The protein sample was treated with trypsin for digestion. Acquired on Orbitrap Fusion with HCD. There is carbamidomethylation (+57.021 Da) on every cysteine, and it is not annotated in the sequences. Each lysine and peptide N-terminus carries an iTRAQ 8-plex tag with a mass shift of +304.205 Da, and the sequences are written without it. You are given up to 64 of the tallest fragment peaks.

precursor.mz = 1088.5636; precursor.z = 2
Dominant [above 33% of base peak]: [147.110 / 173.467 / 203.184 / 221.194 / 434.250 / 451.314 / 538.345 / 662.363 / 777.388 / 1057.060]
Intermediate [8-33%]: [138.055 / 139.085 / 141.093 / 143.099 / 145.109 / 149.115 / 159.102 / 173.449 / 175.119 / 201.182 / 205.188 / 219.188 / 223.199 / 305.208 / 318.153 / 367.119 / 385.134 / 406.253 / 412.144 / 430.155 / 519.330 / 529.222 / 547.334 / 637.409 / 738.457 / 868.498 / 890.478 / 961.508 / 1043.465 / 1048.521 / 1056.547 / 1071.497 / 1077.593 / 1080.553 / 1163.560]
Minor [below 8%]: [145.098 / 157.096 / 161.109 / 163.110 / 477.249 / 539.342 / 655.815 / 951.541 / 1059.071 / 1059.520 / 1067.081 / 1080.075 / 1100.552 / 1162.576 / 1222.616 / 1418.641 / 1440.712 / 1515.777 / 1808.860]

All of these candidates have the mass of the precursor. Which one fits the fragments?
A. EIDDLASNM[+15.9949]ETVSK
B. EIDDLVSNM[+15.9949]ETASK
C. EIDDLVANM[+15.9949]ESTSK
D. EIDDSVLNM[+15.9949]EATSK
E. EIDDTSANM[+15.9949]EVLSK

Answer A: EIDDLASNM[+15.9949]ETVSK. How many b and y ions match? 11 for A, 8 for B, 7 for C, 7 for D and 6 for E.

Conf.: high, 99%
Marked peaks: 434.250 (b1), 777.388 (b4), 662.363 (b3), 538.345 (y2), 451.314 (y1), 961.508 (b6), 305.208 (intact tag), 890.478 (b5), 547.334 (b2), 738.457 (y4), 1048.521 (b7), 637.409 (y3), 519.330 (a2), 406.253 (a1), 1162.576 (b8)